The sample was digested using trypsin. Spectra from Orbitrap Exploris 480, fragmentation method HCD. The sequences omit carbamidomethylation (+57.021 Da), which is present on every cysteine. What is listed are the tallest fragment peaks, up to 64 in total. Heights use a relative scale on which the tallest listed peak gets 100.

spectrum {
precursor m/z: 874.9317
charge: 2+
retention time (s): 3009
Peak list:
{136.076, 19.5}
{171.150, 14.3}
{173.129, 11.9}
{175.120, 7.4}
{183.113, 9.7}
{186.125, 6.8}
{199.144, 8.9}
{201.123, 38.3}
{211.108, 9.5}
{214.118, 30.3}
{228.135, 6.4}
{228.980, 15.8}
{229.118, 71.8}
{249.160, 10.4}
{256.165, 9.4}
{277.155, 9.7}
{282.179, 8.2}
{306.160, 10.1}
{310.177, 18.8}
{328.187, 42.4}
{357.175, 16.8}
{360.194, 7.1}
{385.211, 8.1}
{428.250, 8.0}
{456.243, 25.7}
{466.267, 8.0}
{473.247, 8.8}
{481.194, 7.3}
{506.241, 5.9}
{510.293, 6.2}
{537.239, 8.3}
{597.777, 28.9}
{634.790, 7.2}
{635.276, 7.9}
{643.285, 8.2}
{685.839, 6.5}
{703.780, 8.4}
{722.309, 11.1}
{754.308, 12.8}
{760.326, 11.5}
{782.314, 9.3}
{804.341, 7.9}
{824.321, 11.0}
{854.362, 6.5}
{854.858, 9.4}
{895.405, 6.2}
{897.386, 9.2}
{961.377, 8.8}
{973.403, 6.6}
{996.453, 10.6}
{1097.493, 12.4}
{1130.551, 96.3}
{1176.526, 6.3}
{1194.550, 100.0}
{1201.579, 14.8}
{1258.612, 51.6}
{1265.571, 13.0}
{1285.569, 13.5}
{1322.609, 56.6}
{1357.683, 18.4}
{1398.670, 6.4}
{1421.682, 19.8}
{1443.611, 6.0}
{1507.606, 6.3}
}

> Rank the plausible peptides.
EVVVGAPTTLM(ox)EAEMR - 99%

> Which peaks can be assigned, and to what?
175.120 (y(1)); 306.160 (y(2)); 506.241 (y(4)); 635.276 (y(5)); 782.314 (y(6)); 895.405 (y(7)); 996.453 (y(8)); 1097.493 (y(9)); 1194.550 (y(10)); 597.777 (y(10)++); 1265.571 (y(11)); 1322.609 (y(12)); 1421.682 (y(13)); 229.118 (b(2)); 328.187 (b(3)); 1130.551 (y(10)-CH4SO); 1176.526 (y(10)-H2O); 1258.612 (y(12)-CH4SO); 1357.683 (y(13)-CH4SO); 211.108 (b(2)-H2O); 310.177 (b(3)-H2O); 466.267 (b(5)-H2O); 201.123 (a(2)); 171.150 (internal VV-CO); 199.144 (internal VV); 228.135 (internal VGA); 256.165 (internal VVG)
Likely co-fragmented peptide: VNVNTGDREDQGILYLTVTGTSAEHGDDGM(ox)TGR, 4+, precursor 874.41. Ions: 214.118 (b(2)); 824.321 (y(8)); 961.377 (y(9)); 1398.670 (b(13)); 1507.606 (y(15))